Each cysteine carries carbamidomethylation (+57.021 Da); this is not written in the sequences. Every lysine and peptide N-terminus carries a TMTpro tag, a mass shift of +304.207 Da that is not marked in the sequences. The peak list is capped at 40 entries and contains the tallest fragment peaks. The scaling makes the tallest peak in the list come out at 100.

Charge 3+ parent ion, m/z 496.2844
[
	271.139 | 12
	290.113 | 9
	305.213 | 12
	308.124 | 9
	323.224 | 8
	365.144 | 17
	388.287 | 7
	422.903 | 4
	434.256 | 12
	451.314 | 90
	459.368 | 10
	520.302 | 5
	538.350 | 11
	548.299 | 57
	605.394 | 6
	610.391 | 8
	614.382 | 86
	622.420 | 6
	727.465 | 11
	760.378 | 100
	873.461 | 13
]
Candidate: ENPDIYK
Probability: 0.98
Runners-up: none
Molecular formula: C55[13C]14H109N11[15N]4O20
Monoisotopic mass: 1485.8324 Da
Precursor error: -0.7 ppm
Matched intensity: 79%
Bonds covered: 5 of 6
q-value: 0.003
Protein: WW domain-binding protein 11 (WBP11, Q9Y2W2)
Location: 99-105
Precursor neutral mass: 1485.831 Da
Order not shown by the fragments: P3-D4
Fragment annotation:
305.21,whole tag
434.26,b1
451.31,y1
520.30,a2
548.30,b2
614.38,y2
727.47,y3
760.38,b4
873.46,b5

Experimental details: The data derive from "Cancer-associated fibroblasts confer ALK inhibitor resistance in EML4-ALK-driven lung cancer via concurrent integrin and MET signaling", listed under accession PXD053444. The sample derives from Homo sapiens. Sample conditions: run type: fraction series; extract: whole proteome (no phospho-enrichment); tmt channels: vehicle (DMSO) or ALK inhibitor (AL1), monoculture or coculture with fibroblasts, 4 replicates each; fraction: 10. Enzyme: trypsin. Tandem mass spectra were obtained on Q Exactive.